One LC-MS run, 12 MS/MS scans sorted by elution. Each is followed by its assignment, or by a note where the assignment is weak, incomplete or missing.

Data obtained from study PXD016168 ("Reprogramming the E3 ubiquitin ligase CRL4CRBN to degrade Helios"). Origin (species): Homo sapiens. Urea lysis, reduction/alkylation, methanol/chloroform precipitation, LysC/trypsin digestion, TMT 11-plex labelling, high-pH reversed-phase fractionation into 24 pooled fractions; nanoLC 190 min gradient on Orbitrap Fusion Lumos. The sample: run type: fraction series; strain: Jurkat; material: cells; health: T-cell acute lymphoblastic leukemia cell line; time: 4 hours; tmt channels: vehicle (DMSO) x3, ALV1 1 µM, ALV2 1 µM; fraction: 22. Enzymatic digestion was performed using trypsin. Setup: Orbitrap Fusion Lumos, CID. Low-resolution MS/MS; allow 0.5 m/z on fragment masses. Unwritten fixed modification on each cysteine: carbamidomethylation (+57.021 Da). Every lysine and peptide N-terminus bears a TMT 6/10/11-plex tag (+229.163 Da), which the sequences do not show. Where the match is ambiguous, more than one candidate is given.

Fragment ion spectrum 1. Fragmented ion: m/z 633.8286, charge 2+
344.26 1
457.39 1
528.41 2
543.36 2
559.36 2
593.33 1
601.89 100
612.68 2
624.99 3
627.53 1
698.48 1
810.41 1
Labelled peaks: b2 at 457.39 | b3 at 528.41 | precursor-H2O^2 at 624.99 | b5 at 698.48
Peptide: NLAVAM[+15.9949]CSR (0.90)
Measured neutral mass: 1265.643 Da

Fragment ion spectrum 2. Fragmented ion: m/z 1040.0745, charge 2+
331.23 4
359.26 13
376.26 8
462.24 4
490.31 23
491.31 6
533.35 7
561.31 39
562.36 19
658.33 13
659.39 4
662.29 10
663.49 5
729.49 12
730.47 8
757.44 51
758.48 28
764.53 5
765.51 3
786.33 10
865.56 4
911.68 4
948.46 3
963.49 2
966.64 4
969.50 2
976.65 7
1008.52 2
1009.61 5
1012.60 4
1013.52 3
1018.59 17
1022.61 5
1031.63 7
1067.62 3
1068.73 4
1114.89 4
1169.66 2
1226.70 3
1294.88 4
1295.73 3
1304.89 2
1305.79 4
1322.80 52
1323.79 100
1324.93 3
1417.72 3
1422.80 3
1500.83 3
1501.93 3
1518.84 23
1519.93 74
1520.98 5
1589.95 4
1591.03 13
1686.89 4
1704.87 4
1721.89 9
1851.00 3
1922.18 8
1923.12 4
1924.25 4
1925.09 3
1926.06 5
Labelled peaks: a1 at 331.23 | b1 at 359.26 | y1 at 376.26 | a2 at 462.24 | b2 at 490.31 | b2 M+1 at 491.31 | a3 at 533.35 | b3 at 561.31 | y3 at 562.36 | b4 at 658.33 | b4 M+1 at 659.39 | y11^2 at 662.29 | a5 at 729.49 | b5 at 757.44 | b5 M+1 at 758.48 | y5 at 764.53 | y14-H2O^2 at 786.33 | y6 at 865.56 | y7 at 966.64 | b8 at 1012.60 | b8 M+1 at 1013.52 | y8 at 1067.62 | y11-H2O at 1304.89 | y11-NH3 at 1305.79 | y11 at 1322.80 | y13-H2O at 1500.83 | y13-NH3 at 1501.93 | y13 at 1518.84 | y14 at 1589.95 | b15-NH3 at 1686.89
Peptide: EMAPVPGTTTTTTSVK (0.99)
Measured neutral mass: 2078.134 Da

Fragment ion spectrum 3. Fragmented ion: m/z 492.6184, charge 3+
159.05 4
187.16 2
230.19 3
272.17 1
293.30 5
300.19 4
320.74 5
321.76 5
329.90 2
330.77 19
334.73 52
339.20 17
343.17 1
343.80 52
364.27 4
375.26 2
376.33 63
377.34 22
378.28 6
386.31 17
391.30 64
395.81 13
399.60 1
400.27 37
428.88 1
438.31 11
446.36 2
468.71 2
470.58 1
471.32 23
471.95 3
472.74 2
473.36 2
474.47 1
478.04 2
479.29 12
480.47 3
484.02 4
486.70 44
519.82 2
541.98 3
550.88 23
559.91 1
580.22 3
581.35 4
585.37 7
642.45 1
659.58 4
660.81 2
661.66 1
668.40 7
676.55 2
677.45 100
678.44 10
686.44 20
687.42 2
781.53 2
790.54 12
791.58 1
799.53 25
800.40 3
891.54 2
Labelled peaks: W immonium at 159.05 | b3^2 at 293.30 | b4-H2O^2 at 334.73 | y3^2 at 339.20 | b4^2 at 343.80 | y1 at 376.33 | y1 M+1 at 377.34 | b5-H2O^2 at 391.30 | y4^2 at 395.81 | b5^2 at 400.27 | b2 at 438.31 | precursor-H2O^3 at 486.70 | y6^2 at 519.82 | b7-H2O^2 at 541.98 | b7^2 at 550.88 | b3 at 585.37 | b4-H2O at 668.40 | y3 at 677.45 | y3 M+1 at 678.44 | b4 at 686.44 | b4 M+1 at 687.42 | y4 at 790.54 | y4 M+1 at 791.58 | b5 at 799.53 | b5 M+1 at 800.40 | y5 at 891.54
Peptide: AHFTIWDK (0.99)
Measured neutral mass: 1474.833 Da

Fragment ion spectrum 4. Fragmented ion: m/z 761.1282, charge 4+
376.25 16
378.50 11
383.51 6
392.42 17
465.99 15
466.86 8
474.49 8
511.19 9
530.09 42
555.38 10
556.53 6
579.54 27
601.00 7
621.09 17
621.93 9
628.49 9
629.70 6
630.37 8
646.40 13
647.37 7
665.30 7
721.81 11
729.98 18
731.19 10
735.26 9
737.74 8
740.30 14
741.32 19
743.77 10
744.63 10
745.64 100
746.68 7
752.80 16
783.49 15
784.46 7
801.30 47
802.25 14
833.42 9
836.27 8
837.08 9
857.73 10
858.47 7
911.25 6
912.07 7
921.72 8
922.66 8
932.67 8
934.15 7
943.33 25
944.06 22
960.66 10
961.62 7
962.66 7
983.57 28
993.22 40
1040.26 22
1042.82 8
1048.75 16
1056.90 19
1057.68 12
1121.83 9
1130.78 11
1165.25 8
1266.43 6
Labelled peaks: b5^2 at 392.42 | b6^2 at 465.99 | b7^2 at 530.09 | y4 at 555.38 | b8^2 at 579.54 | y9^2 at 601.00 | b4 at 646.40 | b4 M+1 at 647.37 | y11^2 at 721.81 | b11^2 at 743.77 | b5 at 783.49 | b5 M+1 at 784.46 | b12^2 at 801.30 | y13^2 at 836.27 | b13^2 at 857.73 | b14^2 at 921.72 | y15-H2O^2 at 934.15 | y15^2 at 943.33 | y17^2 at 1056.90
Peptide: EVTSHFQVTLNDIQLQM[+15.9949]EQHNER (0.99)
Measured neutral mass: 3040.484 Da

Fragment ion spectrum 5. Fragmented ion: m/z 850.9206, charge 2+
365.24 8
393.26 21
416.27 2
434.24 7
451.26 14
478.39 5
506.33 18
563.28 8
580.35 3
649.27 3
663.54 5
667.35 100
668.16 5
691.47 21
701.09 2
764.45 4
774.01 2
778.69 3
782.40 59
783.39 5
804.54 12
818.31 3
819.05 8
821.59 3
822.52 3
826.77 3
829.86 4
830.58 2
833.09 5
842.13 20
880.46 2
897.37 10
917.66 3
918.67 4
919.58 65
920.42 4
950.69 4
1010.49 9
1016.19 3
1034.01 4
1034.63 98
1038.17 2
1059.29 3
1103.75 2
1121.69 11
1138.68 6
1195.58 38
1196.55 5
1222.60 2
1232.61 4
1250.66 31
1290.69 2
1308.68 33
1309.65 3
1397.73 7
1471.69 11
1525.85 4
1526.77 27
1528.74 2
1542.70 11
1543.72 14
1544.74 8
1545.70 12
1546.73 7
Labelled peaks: a1 at 365.24 | b1 at 393.26 | y3-NH3 at 434.24 | y3 at 451.26 | a2 at 478.39 | b2 at 506.33 | y4 at 580.35 | y5-H2O at 649.27 | a4 at 663.54 | y5 at 667.35 | y5 M+1 at 668.16 | b4 at 691.47 | y6-H2O at 764.45 | y6 at 782.40 | y6 M+1 at 783.39 | b5 at 804.54 | precursor-H2O^2 at 842.13 | y7-NH3 at 880.46 | y7 at 897.37 | b6 at 919.58 | b6 M+1 at 920.42 | y8 at 1010.49 | b7 at 1034.63 | b8-H2O at 1103.75 | b8 at 1121.69 | y9 at 1138.68 | y10 at 1195.58 | y10 M+1 at 1196.55 | b9-H2O at 1232.61 | b9 at 1250.66 | y11-H2O at 1290.69 | y11 at 1308.68 | y11 M+1 at 1309.65 | b10 at 1397.73 | b11 at 1526.77
Peptide: YLGQLDDSEFER (0.99)
Measured neutral mass: 1699.827 Da

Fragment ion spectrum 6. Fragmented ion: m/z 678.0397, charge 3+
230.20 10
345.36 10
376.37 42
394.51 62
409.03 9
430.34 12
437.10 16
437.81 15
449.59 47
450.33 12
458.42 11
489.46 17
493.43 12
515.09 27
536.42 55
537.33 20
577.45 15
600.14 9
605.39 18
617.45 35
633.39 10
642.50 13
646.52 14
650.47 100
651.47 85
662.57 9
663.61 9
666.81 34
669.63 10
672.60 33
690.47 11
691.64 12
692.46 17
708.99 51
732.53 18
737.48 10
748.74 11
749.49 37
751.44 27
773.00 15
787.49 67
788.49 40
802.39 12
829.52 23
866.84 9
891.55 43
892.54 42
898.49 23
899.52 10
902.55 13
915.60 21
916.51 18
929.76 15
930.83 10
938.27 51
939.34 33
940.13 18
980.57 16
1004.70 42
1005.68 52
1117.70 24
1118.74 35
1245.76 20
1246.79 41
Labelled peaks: y1 at 376.37 | y4^2 at 394.51 | b2 at 430.34 | y5^2 at 458.42 | y6^2 at 515.09 | y2 at 536.42 | y2 M+1 at 537.33 | b3 at 577.45 | y8^2 at 600.14 | y3-NH3 at 633.39 | y3 at 650.47 | b4 at 690.47 | y4 at 787.49 | y4 M+1 at 788.49 | y12^2 at 802.39 | y13^2 at 866.84 | b7 at 891.55 | y5-NH3 at 898.49 | y5-NH3 M+1 at 899.52 | y5 at 915.60 | b8 at 1004.70 | b9 at 1117.70 | b10 at 1245.76
Peptide: AEFLGSGLLQHNCK (0.99)
Measured neutral mass: 2031.097 Da

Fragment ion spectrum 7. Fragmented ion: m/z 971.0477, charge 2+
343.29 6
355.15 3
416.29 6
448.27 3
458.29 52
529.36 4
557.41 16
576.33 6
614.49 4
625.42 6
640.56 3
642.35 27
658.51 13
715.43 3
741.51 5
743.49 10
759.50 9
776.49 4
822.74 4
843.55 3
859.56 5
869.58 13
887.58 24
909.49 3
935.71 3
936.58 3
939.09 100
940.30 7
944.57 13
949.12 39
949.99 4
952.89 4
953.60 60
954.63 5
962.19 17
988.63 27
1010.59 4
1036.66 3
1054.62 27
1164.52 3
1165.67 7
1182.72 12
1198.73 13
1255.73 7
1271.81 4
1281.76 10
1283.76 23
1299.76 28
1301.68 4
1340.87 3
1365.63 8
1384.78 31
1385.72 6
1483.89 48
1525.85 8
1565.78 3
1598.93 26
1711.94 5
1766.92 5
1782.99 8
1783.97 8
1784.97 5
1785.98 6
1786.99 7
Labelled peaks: b1 at 343.29 | y3 at 416.29 | b2 at 458.29 | a3 at 529.36 | b3 at 557.41 | y5-NH3 at 625.42 | b4-H2O at 640.56 | y5 at 642.35 | b4 at 658.51 | b5-H2O at 741.51 | y6 at 743.49 | b5 at 759.50 | a6 at 859.56 | b6-H2O at 869.58 | b6 at 887.58 | y8-H2O at 935.71 | y8-NH3 at 936.58 | y8 at 953.60 | y8 M+1 at 954.63 | precursor-H2O^2 at 962.19 | b7 at 988.63 | y9-H2O at 1036.66 | y9 at 1054.62 | y10-NH3 at 1165.67 | y10 at 1182.72 | b9 at 1198.73 | a10 at 1271.81 | b10-H2O at 1281.76 | y11 at 1283.76 | b10 at 1299.76 | y12 at 1384.78 | y12 M+1 at 1385.72 | y13 at 1483.89 | b12 at 1525.85 | y14 at 1598.93 | b14 at 1766.92
Peptide: LDVTTQTPLTPEQLR (0.99)
Measured neutral mass: 1940.081 Da

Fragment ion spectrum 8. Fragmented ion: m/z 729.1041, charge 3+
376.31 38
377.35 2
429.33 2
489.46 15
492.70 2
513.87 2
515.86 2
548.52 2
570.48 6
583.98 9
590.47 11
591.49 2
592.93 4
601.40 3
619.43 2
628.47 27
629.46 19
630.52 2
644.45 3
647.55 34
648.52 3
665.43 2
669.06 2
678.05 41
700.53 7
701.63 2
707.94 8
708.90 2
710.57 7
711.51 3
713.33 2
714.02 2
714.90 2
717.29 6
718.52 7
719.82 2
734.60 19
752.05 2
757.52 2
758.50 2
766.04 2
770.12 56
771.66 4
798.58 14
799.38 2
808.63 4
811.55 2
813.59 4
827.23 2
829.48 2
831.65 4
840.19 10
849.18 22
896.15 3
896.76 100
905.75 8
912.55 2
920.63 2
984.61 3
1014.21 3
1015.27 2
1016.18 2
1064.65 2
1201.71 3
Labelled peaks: y1 at 376.31 | y1 M+1 at 377.35 | y2 at 489.46 | b11-H2O^2 at 583.98 | y3 at 590.47 | y3 M+1 at 591.49 | b11^2 at 592.93 | b12^2 or y12-H2O^2 at 628.47 | y4 at 647.55 | y4 M+1 at 648.52 | b13^2 at 678.05 | y5-H2O at 700.53 | y5-H2O M+1 at 701.63 | b5 at 710.57 | b5 M+1 at 711.51 | y5 at 718.52 | b14^2 at 734.60 | b15^2 at 770.12 | b16^2 at 798.58 | b6 at 811.55 | y6-H2O at 813.59 | y6 at 831.65 | b17-H2O^2 at 840.19 | b17^2 at 849.18 | b18-H2O^2 at 896.76 | b18^2 at 905.75 | b7 at 912.55
Peptide: AQPAITTGGSAAVLAGTIK (0.99)
Measured neutral mass: 2184.290 Da

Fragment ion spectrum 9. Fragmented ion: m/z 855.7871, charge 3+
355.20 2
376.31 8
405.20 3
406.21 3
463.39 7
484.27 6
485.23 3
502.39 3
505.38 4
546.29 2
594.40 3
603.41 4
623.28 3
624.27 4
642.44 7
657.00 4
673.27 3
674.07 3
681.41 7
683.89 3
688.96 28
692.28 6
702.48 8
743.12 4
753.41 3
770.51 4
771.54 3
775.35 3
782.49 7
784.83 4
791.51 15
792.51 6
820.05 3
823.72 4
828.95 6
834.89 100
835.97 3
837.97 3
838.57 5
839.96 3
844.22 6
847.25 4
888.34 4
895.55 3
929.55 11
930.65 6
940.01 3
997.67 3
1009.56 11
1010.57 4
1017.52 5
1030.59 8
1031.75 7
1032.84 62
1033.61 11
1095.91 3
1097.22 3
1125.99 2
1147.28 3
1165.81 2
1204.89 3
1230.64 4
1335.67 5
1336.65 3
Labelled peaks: y1 at 376.31 | y2 at 505.38 | b9^2 at 594.40 | y3 at 642.44 | b11-H2O^2 at 702.48 | y4-NH3 at 753.41 | y4 at 770.51 | b5 at 791.51 | b5 M+1 at 792.51 | y6 at 997.67 | b7 at 1017.52
Peptide: GEIYVPELGM[+15.9949]SFQVQHEK (0.99)
Measured neutral mass: 2564.339 Da

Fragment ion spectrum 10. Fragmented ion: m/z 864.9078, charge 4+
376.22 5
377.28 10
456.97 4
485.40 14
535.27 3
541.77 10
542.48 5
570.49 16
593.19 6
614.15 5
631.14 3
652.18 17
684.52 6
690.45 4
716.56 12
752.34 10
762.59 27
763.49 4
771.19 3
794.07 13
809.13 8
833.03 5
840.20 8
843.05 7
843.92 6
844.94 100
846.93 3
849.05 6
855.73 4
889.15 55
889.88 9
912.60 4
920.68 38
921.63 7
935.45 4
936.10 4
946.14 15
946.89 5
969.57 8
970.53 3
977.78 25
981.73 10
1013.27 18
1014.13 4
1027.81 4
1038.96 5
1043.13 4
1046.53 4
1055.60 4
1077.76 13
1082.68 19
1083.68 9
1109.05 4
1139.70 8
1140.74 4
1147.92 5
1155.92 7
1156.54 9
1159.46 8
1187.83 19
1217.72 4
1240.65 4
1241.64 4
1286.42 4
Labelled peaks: b1 at 377.28 | b9^2 or y9-H2O^2 at 485.40 | b10^2 at 541.77 | b11^2 at 570.49 | b4 at 684.52 | b13^2 at 716.56 | b15^2 at 809.13 | b8 at 912.60 | y18^2 at 920.68 | b18^2 at 935.45 | b9 at 969.57 | b9 M+1 at 970.53 | y19^2 at 977.78 | y20^2 at 1013.27 | y21^2 at 1077.76 | b10 at 1082.68 | b10 M+1 at 1083.68 | b11 at 1139.70 | b11 M+1 at 1140.74 | y22^2 at 1159.46 | y23^2 at 1187.83
Peptide: FPPLGGGGGIGYEANPGVPPATM[+15.9949]SGSMM[+15.9949]GSDMR (0.20) or FPPLGGGGGIGYEANPGVPPATM[+15.9949]SGSM[+15.9949]MGSDMR (0.20) or FPPLGGGGGIGYEANPGVPPATM[+15.9949]SGSMMGSDM[+15.9949]R (0.20) or FPPLGGGGGIGYEANPGVPPATMSGSM[+15.9949]M[+15.9949]GSDMR (0.10)
Same sequence; the site is what is uncertain.
Measured neutral mass: 3455.602 Da

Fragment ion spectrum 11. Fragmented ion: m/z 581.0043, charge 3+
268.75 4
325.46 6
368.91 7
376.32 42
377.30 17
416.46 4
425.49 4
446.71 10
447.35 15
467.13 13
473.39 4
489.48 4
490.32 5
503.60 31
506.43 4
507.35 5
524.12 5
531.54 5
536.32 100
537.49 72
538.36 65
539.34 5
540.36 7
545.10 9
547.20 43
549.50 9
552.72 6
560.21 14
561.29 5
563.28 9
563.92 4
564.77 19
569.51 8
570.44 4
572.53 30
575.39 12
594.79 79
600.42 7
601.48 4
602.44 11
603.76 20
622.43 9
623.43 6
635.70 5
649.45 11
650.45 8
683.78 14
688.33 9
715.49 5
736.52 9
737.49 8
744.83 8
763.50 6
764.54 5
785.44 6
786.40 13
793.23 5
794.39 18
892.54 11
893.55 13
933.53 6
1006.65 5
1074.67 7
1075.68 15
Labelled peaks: y2^2 at 268.75 | y4^2 at 368.91 | y1 at 376.32 | y5^2 at 425.49 | b6^2 at 446.71 | b7^2 at 503.60 | y2 at 536.32 | b8^2 at 547.20 | precursor-H2O^3 at 575.39 | b4 at 600.42 | b9^2 at 603.76 | y3 at 649.45 | b10^2 at 683.78 | y4 at 736.52 | b5 at 763.50 | b6 at 892.54 | b8-H2O at 1074.67
Peptide: VTGIYELSLCK (0.99)
Measured neutral mass: 1739.991 Da

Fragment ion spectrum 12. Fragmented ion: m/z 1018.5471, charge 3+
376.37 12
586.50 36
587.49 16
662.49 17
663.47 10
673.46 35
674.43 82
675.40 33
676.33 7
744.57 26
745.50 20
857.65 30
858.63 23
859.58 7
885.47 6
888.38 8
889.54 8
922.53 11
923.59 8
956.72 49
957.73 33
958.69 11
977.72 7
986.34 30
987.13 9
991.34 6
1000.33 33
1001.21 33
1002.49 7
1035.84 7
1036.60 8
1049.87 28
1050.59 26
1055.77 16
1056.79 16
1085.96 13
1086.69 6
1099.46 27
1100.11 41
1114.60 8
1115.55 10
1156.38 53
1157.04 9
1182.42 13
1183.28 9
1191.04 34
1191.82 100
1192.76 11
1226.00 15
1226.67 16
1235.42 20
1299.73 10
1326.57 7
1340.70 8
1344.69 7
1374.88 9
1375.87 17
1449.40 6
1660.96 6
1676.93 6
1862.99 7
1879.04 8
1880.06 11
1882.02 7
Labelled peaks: y1 at 376.37 | y3 at 586.50 | y3 M+1 at 587.49 | y4 at 673.46 | b4 at 674.43 | b4 M+1 at 675.40 | y5 at 744.57 | y6 at 857.65 | b15-H2O^2 at 922.53 | y7 at 956.72 | y7 M+1 at 957.73 | b16^2 at 1000.33 | b17^2 at 1049.87 | y8 at 1055.77 | y18^2 at 1085.96 | b18^2 at 1099.46 | y20^2 or b20^2 at 1191.04 | b10 at 1299.73
Peptide: DITDPLSLNTCTDEGHVVLASPLK (0.90)
Measured neutral mass: 3052.619 Da